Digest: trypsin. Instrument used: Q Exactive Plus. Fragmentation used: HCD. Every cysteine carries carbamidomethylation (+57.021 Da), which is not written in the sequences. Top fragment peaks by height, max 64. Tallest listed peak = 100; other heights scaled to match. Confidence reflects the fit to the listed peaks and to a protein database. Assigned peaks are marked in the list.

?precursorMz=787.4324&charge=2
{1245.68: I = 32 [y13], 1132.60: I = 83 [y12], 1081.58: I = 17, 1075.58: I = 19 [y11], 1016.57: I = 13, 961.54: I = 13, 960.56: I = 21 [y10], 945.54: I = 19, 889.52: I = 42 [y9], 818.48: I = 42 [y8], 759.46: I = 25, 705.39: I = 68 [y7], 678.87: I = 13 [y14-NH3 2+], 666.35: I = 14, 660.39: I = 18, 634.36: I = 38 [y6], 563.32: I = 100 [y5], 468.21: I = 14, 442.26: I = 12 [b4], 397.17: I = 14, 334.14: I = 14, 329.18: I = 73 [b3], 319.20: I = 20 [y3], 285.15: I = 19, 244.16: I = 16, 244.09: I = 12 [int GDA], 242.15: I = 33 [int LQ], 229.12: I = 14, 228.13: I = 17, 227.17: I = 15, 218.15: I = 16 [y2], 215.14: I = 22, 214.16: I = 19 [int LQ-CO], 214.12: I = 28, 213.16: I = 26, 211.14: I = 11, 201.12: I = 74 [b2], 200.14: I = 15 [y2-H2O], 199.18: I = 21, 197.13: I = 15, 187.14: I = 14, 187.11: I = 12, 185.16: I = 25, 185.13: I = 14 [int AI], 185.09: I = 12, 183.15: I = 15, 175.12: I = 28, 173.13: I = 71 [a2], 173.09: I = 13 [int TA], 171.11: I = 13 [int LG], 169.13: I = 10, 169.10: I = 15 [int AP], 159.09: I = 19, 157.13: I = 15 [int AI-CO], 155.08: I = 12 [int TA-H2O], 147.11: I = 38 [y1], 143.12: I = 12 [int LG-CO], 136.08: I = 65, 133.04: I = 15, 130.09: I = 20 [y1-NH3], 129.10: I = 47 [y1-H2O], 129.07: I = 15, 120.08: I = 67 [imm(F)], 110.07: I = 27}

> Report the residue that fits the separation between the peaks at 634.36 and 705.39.
Peak-to-peak difference 71.03; matches alanine (A), residue mass 71.04.

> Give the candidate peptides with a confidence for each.
1. SLQLGDAAIAAPFTAK 99%

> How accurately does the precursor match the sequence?
The calculated m/z equals 787.4329; accordingly, the error equals -0.6 ppm.